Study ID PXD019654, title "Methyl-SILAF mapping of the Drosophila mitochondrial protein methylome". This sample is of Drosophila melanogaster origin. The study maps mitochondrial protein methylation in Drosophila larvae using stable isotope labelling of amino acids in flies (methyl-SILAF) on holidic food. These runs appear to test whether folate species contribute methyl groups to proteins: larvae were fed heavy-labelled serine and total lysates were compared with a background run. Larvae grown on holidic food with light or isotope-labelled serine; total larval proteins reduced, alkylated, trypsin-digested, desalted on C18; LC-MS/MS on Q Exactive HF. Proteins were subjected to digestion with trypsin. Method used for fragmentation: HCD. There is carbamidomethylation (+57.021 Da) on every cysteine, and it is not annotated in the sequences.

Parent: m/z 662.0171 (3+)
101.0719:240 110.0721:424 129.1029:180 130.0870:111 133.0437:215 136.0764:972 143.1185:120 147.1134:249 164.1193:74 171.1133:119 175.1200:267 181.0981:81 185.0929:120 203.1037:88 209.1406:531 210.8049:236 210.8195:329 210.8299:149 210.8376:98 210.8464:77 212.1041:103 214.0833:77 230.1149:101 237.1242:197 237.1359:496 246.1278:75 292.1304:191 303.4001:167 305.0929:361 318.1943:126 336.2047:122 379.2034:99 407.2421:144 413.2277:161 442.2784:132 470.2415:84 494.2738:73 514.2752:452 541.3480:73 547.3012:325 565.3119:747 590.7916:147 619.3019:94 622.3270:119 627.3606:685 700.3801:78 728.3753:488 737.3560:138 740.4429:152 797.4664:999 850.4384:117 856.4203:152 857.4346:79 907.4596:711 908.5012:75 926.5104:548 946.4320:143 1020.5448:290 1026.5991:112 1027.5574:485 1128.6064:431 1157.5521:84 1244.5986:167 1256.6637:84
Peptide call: HVVASAYQTTEGILTTHR - very strong, 99%
Modifications: none
Molecular formula: C86H138N26O28
Monoisotopic mass: 1983.0174 Da
Precursor error: +6.1 ppm
Share of listed intensity explained: 66%
Bonds covered: 15 of 17
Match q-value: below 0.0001
Taxon: Drosophila melanogaster
Neutral mass: 1983.029 Da
Order not shown by the fragments: H1-V2, T16-H17
Matched peaks:
mz,ion
175.12,y1
413.23,y3
514.28,y4
627.36,y5
740.44,y6
797.47,y7
926.51,y8
1027.56,y9
1128.61,y10
1256.66,y11
237.14,b2
336.20,b3
407.24,b4
494.27,b5
565.31,b6
728.38,b7
1244.60,b12
908.50,y8-H2O
318.19,b3-H2O
547.30,b6-H2O
470.24,b9-H2O++
209.14,a2
700.38,a7
143.12,internal-VA-CO
171.11,internal-VA
185.09,internal-TT-H2O
203.10,internal-TT
212.10,internal-QT-H2O
230.11,internal-QT
292.13,internal-YQ
101.07,Imm-Q
110.07,Imm-H
136.08,Imm-Y